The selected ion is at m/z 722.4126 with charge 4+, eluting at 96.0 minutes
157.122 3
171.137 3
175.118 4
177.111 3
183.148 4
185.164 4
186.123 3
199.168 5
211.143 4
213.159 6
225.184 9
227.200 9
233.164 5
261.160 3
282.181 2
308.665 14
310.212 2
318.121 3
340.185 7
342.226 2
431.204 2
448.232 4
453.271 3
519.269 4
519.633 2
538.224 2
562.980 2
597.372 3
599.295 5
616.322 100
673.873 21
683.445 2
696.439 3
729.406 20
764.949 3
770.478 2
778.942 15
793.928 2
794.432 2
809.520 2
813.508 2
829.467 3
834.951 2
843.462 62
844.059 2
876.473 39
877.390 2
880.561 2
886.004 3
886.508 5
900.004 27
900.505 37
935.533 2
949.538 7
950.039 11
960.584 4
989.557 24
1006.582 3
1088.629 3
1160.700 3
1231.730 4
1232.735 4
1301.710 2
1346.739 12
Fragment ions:
175.118	y1
183.148	int. PL-CO
185.164	int. LV-CO
211.143	int. PL
213.159	int. LV
233.164	int. LF-CO
261.160	int. LF
282.181	int. LPA
308.665	y5^2
318.121	y2-NH3
340.185	int. PLE
431.204	y3-NH3
448.232	y3
453.271	int. PLEL
519.269	y4
519.633	b14^3
597.372	b5
599.295	y5-NH3
616.322	y5
673.873	b12^2
696.439	b6
729.406	y6
778.942	b14^2
809.520	b7
834.951	b15-NH3^2
843.462	b15^2
876.473	y7
880.561	b8
900.004	b16^2
900.505	b16^2 isotope
949.538	b17^2
950.039	b17^2 isotope
989.557	y8
1088.629	y9
1346.739	b12
Best match: K[+57.0215]AQLVVIAHDVDPLELVLFLPALC[+57.0215]R
Confidence in the match: low
Not ruled out: [+57.0215]-KAQLVVIAHDVDPLELVLFLPALC[+57.0215]R (very low)
Protein match: Large ribosomal subunit protein eL8 (RpL7A, P46223)
Location: 156-180
Observed mass: 2885.621 Da

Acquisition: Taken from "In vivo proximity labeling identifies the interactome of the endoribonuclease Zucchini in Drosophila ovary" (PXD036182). Species of origin: Drosophila melanogaster. Sample details: material: ovary; extract: streptavidin-enriched biotinylated peptides. Enzyme used for proteolysis: trypsin. The peptide ions were fragmented by HCD; the mass spectrometer was Orbitrap Eclipse.